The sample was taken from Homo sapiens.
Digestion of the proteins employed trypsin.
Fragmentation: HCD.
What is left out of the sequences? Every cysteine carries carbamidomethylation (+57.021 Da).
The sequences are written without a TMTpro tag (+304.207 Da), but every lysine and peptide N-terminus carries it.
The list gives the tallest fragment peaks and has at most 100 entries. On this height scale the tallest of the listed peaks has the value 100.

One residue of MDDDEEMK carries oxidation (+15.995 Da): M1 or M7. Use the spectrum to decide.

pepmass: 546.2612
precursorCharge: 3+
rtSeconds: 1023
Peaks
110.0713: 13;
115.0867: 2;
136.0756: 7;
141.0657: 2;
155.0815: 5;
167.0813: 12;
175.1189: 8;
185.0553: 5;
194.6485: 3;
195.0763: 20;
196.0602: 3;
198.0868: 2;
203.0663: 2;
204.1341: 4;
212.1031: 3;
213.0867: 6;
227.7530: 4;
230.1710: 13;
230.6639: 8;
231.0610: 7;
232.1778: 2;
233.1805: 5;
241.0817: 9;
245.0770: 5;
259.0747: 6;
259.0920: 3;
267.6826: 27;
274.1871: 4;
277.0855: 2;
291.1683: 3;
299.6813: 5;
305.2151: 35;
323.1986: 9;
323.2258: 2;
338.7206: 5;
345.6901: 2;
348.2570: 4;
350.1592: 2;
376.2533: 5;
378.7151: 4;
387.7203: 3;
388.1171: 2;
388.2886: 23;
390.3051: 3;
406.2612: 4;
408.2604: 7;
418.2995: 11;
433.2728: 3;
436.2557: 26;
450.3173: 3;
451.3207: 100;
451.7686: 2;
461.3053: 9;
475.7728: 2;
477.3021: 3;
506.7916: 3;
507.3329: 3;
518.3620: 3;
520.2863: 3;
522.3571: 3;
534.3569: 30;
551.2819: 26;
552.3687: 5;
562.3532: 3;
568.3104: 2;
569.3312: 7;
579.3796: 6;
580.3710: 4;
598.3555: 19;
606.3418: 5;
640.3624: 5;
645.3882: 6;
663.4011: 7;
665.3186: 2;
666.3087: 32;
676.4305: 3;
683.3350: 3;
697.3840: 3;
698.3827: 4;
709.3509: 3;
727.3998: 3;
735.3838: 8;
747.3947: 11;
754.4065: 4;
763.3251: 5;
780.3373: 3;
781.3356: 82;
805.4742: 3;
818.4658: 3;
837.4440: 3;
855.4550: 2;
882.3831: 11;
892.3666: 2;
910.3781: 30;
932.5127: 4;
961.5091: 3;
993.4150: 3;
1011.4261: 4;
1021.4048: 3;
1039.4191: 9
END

Modification at M7 explains b3 at 666.3087, b4 at 781.3356 and b5 at 910.3781; modification at M1 does not. Site = M7; peptide = MDDDEEM(+15.99)K.

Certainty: very strong
Annotation: 203.0663 internal DD-CO; 231.0610 internal DD; 241.0817 internal EE-H2O; 245.0770 internal DE; 259.0747 internal EM(+15.99)-H2O; 259.0920 internal EE; 267.6826 y2-CH4SO++; 277.0855 internal EM(+15.99); 291.1683 y2-NH3++; 299.6813 y2++; 305.2151 cleaved tag; 408.2604 a1; 436.2557 b1; 451.3207 y1; 534.3569 y2-CH4SO; 551.2819 b2; 598.3555 y2; 663.4011 y3-CH4SO; 666.3087 b3; 727.3998 y3; 763.3251 b4-H2O; 781.3356 b4; 882.3831 a5; 892.3666 b5-H2O; 910.3781 b5; 1011.4261 a6; 1021.4048 b6-H2O; 1039.4191 b6